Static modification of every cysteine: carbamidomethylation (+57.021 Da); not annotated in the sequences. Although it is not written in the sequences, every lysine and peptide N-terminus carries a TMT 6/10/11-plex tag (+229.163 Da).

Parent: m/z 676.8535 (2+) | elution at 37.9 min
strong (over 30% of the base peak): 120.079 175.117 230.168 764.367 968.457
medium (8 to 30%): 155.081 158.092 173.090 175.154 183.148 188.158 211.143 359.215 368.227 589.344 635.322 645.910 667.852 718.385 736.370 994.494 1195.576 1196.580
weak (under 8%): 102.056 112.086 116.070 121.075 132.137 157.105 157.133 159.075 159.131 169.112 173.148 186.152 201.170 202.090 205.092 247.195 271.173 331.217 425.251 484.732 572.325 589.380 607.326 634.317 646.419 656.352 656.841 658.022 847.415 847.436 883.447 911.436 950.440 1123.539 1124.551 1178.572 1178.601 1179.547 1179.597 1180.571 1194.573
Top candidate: EFEEFGPIR, probability 0.99
Modifications: only the fixed ones
Elemental formula: C60[13C]4H94N13[15N]O18
Precursor mass error: -3.7 ppm
Explained intensity: 70%
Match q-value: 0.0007
Measured neutral mass: 1351.692 Da
Residues the ladder does not order: P7-I8
Annotation: 102.056 -> E immonium, 112.086 -> R-NH3 immonium, 120.079 -> F immonium, 155.081 -> internal GP, 158.092 -> y1-NH3, 175.117 -> y1, 183.148 -> internal PI-CO, 211.143 -> internal PI, 230.168 -> cleaved tag, 271.173 -> y2-NH3, 331.217 -> a1, 359.215 -> b1, 368.227 -> y3-NH3, 425.251 -> y4-NH3, 572.325 -> y5-NH3, 589.344 -> y5, 607.326 -> a3, 635.322 -> b3, 667.852 -> parent-H2O²⁺, 718.385 -> y6, 736.370 -> a4, 764.367 -> b4, 847.436 -> y7, 911.436 -> b5, 950.440 -> b6-H2O, 968.457 -> b6, 994.494 -> y8, 1178.601 -> b8

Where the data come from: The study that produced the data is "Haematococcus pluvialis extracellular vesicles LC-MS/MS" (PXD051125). Digestion was done with trypsin.